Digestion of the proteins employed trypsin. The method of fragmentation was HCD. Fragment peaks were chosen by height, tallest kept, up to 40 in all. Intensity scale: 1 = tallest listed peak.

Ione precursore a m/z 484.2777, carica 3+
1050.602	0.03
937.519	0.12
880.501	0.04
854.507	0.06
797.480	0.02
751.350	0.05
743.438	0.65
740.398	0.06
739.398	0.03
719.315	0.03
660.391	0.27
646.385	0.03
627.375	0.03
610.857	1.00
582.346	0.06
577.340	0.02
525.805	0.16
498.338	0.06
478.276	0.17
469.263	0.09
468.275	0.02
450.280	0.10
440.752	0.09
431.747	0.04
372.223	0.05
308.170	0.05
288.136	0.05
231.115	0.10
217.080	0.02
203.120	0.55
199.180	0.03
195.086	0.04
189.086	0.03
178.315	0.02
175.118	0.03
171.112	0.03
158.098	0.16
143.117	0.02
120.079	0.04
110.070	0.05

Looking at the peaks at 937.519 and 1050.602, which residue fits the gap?
The spacing comes out at 113.083. That corresponds to leucine or isoleucine (L/I), residue mass 113.084.

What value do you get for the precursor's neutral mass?
Taking the proton mass 1.00728 off the m/z and then multiplying by 3 gives 1449.811 Da.

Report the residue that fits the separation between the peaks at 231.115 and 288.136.
The spacing comes out at 57.021. That corresponds to glycine (G), residue mass 57.021.

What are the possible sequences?
#1 MVGLLGHPSIASLR, probability 99%

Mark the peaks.
175.118 y1, 646.385 y6, 743.438 y7, 372.223 y7++, 880.501 y8, 440.752 y8++, 937.519 y9, 469.263 y9++, 1050.602 y10, 525.805 y10++, 582.346 y11++, 610.857 y12++, 660.391 y13++, 231.115 b2, 288.136 b3, 431.747 y8-H2O++, 203.120 a2, 478.276 precursor-H2O+++, 143.117 internal GL-CO, 171.112 internal GL, 195.086 internal GH, 308.170 internal LGH, 110.070 immonium H

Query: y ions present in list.
y1, y6, y7, y8, y9, y10, y11, y12 and y13.